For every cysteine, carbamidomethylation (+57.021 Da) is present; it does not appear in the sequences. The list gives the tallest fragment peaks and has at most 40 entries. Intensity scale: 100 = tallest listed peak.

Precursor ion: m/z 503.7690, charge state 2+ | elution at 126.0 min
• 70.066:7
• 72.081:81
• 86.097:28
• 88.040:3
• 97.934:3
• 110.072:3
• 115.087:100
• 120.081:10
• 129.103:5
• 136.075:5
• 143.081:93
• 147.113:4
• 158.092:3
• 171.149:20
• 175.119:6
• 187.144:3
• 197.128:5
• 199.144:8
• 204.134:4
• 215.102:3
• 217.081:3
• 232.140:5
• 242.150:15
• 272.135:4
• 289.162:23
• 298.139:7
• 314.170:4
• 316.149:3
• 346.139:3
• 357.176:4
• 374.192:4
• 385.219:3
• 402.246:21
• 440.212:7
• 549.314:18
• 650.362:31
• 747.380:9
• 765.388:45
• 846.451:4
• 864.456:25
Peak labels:
ion	m/z
imm V	72.081
imm L/I	86.097
imm D	88.040
a1	115.087
imm F	120.081
b1	143.081
y1-NH3	158.092
y1	175.119
int VD	215.102
int DT	217.081
y2	232.140
b2	242.150
y3-NH3	272.135
y3	289.162
int VDT-H2O	298.139
int VDT	316.149
b3	357.176
y7-H2O 2+	374.192
y4-NH3	385.219
y4	402.246
b4-H2O	440.212
y5	549.314
y6	650.362
y7-H2O	747.380
y7	765.388
y8-H2O	846.451
y8	864.456
Candidate: (+43.01)-VVDTFLGGR
Reliability: 85%
Alternative assignments: none
Elemental formula: C44H71N13O14
Calculated monoisotopic mass: 1005.5243 Da
Precursor error: -0.9 ppm
Explained intensity: 88%
Backbone bonds with an ion: 8 of 8
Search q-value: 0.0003
Neutral mass: 1005.523 Da
Order taken from the database: none

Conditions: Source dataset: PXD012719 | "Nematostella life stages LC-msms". The sample material stems from Nematostella vectensis. Digested with trypsin. Acquired on Q Exactive with HCD.